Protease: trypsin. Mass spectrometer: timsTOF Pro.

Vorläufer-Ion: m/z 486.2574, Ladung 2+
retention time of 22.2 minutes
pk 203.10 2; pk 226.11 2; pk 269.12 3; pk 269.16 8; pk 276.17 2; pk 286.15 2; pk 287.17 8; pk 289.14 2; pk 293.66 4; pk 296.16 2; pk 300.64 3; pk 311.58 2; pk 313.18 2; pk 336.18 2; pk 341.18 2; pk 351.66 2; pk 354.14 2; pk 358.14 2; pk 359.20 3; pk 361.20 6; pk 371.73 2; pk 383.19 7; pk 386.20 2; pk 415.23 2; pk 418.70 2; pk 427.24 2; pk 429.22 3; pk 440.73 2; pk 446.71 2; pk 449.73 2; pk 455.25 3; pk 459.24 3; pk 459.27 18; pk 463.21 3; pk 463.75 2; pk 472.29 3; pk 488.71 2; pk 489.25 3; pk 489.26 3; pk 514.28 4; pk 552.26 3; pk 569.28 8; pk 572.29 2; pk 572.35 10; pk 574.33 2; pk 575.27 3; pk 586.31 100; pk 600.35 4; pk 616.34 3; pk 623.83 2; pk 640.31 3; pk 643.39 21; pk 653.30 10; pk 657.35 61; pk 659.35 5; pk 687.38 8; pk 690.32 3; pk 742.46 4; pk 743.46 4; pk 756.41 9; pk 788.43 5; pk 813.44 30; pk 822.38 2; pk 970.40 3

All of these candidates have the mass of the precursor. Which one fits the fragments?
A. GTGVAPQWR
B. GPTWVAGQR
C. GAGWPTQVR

It's A: GTGVAPQWR. b and y ions matched to peaks: 8 for A, 0 for B and 1 for C.

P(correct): 0.99
Ion assignments:
293.66 → y4++
361.20 → y2
386.20 → b5
489.26 → y3
569.28 → y4-NH3
586.31 → y4
640.31 → y5-NH3
657.35 → y5
756.41 → y6
813.44 → y7